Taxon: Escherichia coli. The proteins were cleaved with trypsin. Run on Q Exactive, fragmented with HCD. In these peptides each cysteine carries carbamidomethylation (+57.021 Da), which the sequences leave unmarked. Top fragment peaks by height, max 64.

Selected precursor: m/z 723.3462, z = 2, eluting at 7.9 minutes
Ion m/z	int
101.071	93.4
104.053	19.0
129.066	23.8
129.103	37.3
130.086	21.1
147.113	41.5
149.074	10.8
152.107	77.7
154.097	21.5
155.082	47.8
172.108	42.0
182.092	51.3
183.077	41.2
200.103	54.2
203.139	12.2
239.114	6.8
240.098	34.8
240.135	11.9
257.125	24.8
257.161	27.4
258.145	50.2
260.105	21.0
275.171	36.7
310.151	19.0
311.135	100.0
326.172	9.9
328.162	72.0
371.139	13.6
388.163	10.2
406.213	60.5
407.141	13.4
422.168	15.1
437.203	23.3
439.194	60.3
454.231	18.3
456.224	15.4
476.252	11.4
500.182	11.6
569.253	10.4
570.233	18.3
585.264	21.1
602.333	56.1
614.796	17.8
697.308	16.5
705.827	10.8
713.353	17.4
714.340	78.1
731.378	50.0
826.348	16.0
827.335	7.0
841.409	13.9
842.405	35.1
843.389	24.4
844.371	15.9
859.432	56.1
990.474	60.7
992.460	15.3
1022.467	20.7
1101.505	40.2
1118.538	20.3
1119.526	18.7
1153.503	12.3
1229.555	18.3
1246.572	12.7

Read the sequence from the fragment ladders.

The precursor's neutral mass is 1444.678 Da, given m/z 723.3462 and charge 2+.

The y-ion series, read from the C-terminus, with a start of 19.018 (water plus a proton):
y1 147.113: +128.095 = K
y2 275.171: +128.058 = Q
y3 406.213: +131.042 = M
y ion 602.333: +196.120 = a gap, perhaps P + V
y ion 731.378: +129.045 = E
y ion 859.432: +128.054 = Q
y ion 990.474: +131.042 = M
y ion 1118.538: +128.064 = Q
From the end of the y ladder to the whole peptide (MH+): 327.15 = residues not identified by this step

From the N-terminus, the b series, with one proton (1.007) as its origin:
b2 200.103: +199.096 = a gap, perhaps A + Q
b3 328.162: +128.059 = Q
b4 456.224: +128.062 = Q
b ion 844.371: +388.147 = residues not identified by this step

That gives <199.096>QQMQE<196.120>MQK; these steps do not settle the rest.

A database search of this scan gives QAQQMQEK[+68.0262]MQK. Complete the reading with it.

QA weighs 199.096, for the gap of 199.096.
K[+68.0262] weighs 196.121, for the gap of 196.120.
Whole peptide: calculated 1444.680 Da, measured 1444.678.

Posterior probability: 99%
Peak identities: a1 101.07, imm(M) 104.05, y1-H2O 129.10, y1-NH3 130.09, y1 147.11, a2 172.11, b2-H2O 182.09, b2-NH3 183.08, b2 200.10, int. QQ 257.13, y2-H2O 257.16, y2-NH3 258.15, int. QM 260.11, y2 275.17, b3-H2O 310.15, b3-NH3 311.14, int. EK[+68.0262] 326.17, b3 328.16, int. QQM 388.16, y3 406.21, b4-NH3 439.19, int. QEK[+68.0262] 454.23, b4 456.22, b5-H2O 569.25, b5-NH3 570.23, y4 602.33, y9-H2O(2+) 614.80, b6-H2O 697.31, precursor-H2O(2+) 714.34, y5 731.38, b7-H2O 826.35, b7-NH3 827.34, y6-NH3 842.41, b7 844.37, y6 859.43, y7 990.47, b8-H2O 1022.47, y8-NH3 1101.51, y8 1118.54, b9-H2O 1153.50, y9-NH3 1229.56